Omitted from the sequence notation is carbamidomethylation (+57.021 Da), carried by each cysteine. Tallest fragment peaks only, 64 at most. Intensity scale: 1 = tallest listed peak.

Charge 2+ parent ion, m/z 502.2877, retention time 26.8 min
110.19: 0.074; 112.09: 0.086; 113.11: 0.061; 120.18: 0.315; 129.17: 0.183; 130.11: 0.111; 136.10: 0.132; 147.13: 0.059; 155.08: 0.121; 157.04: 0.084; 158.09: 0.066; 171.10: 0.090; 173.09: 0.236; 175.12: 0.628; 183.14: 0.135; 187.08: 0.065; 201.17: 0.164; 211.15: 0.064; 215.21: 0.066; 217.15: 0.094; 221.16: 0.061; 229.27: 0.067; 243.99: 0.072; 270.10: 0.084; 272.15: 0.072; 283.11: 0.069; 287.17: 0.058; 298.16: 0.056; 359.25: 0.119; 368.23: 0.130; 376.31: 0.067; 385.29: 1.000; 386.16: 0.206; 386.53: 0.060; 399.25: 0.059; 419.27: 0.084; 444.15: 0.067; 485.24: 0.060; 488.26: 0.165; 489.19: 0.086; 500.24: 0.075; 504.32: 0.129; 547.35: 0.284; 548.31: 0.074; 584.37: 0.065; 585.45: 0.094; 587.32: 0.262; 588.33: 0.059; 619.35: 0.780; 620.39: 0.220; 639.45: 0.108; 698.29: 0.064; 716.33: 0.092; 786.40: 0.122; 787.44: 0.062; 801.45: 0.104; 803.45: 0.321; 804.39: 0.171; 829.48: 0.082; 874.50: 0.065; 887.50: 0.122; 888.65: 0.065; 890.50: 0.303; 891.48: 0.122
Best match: VTFRDPIR
Match probability: 95%
Other contenders: nothing close
Mass error: -0.2 ppm
Matched intensity: 55%
Cleavages seen: 5 of 7
Protein match: Uncharacterized protein (CHLRE_12g535851v5, A0A2K3D552)
Measured neutral mass: 1002.561 Da
Ions assigned:
120.18  imm. F
157.04  y1-H2O
173.09  a2
175.12  y1
183.14  b2-H2O
201.17  b2
368.23  y3-NH3
385.29  y3
386.16  y3 iso1
500.24  y4
504.32  b4
619.35  b5
620.39  b5 iso1
698.29  b6-H2O
716.33  b6
801.45  a7
803.45  y6
804.39  y6 iso1
829.48  b7
887.50  y7-NH3
888.65  y7-NH3 iso1

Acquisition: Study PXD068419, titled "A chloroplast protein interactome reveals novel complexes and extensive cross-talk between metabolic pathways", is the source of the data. The origin of the sample is Chlamydomonas reinhardtii. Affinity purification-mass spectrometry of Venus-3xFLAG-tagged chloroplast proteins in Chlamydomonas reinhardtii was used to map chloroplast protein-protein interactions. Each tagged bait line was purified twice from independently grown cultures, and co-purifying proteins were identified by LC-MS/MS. Sample details: material: cells; genotype: expressing Venus-3xFLAG-tagged chloroplast protein; treatment: anti-FLAG affinity purification; medium: TP medium, air bubbling, 150 umol photons m-2 s-1 light; extract: FLAG pull-down eluate, in-gel tryptic digest. Proteolysis: trypsin. Instrument for these spectra: Orbitrap Fusion Lumos. Fragment masses are of low resolution, good to about 0.5 m/z.